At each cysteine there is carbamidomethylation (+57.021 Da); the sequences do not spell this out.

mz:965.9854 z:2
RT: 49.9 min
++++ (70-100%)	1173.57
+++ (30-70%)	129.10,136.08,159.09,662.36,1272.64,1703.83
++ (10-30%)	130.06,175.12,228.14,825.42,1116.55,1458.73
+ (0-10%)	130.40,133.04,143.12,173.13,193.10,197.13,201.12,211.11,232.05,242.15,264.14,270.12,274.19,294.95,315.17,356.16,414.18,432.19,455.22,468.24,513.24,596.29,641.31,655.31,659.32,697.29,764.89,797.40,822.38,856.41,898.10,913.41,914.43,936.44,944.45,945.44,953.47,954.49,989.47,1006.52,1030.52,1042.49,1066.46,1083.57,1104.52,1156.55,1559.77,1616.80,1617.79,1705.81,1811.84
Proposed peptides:
1) VQSGTWVGYQYPGYRGL [firm]
Modifications: none
Formula: C90H127N23O25
Calculated monoisotopic mass: 1929.9373 Da
Matched intensity: 63%
Bonds covered: 10 of 16
Protein: Beta-crystallin B2 (CRYBB2, P43320)
Location: 146-162
Protein's organism: Homo sapiens
Termini: one end was not made by the enzyme
Identified fragments:
y10 1173.57
y6 662.36
immonium W 159.09
y11 1272.64
y15 1703.83
immonium Y 136.08
b2 228.14
y7 825.42
y12 1458.73
y9 1116.55
b2-NH3 211.11
y8 953.47
b6-H2O 641.31
y14 1616.80
b3 315.17
y10-NH3 1156.55
b5-H2O 455.22
b8-H2O 797.40
y13 1559.77
b6 659.32
int SGTW 432.19

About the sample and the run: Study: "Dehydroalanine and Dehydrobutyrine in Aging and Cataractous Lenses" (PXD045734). Source species: Homo sapiens. Sample details: material: lens fiber cells; extract: urea-insoluble fraction; lens region: outer nucleus. The digesting enzyme was trypsin. Which instrument and fragmentation? Q Exactive and HCD.